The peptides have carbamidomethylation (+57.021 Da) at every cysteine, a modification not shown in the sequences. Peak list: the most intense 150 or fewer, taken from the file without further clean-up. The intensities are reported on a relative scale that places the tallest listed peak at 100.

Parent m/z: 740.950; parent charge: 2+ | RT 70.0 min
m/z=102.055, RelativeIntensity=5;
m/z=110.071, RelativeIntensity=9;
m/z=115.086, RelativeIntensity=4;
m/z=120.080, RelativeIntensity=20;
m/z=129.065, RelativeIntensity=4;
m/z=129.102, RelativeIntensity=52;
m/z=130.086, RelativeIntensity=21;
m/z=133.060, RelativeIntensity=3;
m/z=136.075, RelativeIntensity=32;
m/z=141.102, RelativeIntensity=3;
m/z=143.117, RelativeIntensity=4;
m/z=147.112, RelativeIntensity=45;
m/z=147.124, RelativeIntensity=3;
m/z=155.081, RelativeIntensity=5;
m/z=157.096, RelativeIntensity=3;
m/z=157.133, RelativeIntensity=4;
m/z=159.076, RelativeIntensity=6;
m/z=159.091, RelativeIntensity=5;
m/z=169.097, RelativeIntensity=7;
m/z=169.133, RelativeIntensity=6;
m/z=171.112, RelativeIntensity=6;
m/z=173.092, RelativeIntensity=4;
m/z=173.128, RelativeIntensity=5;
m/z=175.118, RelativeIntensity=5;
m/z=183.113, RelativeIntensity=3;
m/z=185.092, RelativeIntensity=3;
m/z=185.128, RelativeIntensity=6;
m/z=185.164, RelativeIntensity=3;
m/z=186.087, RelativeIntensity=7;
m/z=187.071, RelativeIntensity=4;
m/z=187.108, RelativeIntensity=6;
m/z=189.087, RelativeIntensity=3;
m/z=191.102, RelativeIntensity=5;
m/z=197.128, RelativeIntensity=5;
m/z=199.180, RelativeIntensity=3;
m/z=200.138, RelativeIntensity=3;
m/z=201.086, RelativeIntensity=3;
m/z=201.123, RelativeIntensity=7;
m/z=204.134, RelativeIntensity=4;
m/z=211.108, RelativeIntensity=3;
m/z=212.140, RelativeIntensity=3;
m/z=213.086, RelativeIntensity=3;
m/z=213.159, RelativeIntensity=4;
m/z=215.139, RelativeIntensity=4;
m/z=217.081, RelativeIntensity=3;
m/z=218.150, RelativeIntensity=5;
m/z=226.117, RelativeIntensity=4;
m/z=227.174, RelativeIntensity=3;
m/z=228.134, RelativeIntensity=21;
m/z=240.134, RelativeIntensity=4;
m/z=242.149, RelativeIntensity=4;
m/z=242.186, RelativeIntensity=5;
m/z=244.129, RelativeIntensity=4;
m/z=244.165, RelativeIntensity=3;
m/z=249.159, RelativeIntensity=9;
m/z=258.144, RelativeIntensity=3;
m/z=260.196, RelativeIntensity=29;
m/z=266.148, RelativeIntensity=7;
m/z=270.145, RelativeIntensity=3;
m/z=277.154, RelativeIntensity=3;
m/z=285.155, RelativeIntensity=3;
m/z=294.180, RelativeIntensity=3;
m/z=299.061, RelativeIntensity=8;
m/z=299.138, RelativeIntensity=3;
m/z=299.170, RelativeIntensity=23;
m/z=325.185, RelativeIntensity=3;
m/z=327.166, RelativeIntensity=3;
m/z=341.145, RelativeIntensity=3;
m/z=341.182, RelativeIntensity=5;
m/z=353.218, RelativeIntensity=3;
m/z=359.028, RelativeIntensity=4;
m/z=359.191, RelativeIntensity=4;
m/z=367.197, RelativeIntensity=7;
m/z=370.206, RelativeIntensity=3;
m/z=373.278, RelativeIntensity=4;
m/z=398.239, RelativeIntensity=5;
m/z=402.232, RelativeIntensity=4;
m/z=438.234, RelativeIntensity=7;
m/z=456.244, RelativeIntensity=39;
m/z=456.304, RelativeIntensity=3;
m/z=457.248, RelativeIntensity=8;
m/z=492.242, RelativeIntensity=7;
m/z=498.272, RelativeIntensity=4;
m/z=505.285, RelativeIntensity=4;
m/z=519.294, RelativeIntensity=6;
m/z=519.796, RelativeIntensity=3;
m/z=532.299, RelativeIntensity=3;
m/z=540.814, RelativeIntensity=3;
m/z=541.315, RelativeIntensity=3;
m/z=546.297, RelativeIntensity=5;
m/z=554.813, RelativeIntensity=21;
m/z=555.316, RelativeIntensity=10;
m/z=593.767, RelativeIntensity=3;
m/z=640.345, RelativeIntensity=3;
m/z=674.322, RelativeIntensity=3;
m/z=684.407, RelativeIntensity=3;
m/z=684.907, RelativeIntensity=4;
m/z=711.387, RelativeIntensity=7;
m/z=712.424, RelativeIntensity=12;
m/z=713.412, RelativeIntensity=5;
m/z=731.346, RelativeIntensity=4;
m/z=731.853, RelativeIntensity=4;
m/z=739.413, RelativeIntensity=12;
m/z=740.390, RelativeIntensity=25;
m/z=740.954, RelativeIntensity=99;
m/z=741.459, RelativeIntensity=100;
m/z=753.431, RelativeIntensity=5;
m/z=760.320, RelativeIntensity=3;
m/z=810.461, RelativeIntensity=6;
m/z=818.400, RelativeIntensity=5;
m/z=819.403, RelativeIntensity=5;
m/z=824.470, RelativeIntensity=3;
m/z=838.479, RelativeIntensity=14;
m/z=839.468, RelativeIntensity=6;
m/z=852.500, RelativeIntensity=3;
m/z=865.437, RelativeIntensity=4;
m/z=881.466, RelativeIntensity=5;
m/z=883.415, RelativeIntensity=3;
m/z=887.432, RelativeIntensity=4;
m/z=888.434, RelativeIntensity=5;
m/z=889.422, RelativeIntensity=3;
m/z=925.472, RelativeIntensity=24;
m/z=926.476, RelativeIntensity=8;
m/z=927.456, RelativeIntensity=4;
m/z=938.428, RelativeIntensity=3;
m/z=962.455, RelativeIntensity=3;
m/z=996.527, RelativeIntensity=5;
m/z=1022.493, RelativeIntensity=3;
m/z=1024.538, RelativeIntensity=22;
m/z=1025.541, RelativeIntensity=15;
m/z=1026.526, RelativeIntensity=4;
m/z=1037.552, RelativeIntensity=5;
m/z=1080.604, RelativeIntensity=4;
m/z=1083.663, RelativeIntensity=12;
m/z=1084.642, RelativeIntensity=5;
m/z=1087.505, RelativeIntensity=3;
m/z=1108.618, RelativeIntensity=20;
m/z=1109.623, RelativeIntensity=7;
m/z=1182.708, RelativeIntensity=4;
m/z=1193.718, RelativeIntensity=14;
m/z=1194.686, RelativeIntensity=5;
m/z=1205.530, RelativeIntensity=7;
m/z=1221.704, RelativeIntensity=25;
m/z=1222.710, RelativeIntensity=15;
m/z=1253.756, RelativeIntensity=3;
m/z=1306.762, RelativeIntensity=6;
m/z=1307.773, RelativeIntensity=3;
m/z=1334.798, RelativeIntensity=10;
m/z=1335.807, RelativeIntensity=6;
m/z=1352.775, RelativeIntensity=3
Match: LNAVAQRVGQAIIK [0.99]
Calculated mass: 1479.8885 Da; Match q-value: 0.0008; Order not shown by the fragments: A5-R7, G9-Q10
Labelled peaks: y1-18 at 129.102, y1-17 at 130.086, y1 at 147.112, a2 at 200.138, b2-17 at 211.108, b2 at 228.134, AVA internal at 242.149, y2-18 at 242.186, y2 at 260.196, NAV internal at 285.155, b3 at 299.170, AVAQ internal at 370.206, y3 at 373.278, b4 at 398.239, b10^2+ at 519.294, b10^2+ isotope at 519.796, b11-17^2+ at 546.297, b11^2+ at 554.813, b11^2+ isotope at 555.316, y13^2+ at 684.407, y13^2+ isotope at 684.907, precursor^2+ at 740.954, precursor^2+ isotope at 741.459, b7 at 753.431, b8 at 852.500, y10 at 1083.663, b11 at 1108.618, b11 isotope at 1109.623, b12 at 1221.704, b12 isotope at 1222.710, y12 at 1253.756, b13 at 1334.798, b13 isotope at 1335.807

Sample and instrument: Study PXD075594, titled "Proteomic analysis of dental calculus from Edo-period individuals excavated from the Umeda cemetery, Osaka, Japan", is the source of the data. Sample conditions: organism: Homo sapiens; material: dental calculus (archaeological). Enzyme used for proteolysis: trypsin. The fragmentation method was HCD, and the measurements were made on Q Exactive Plus.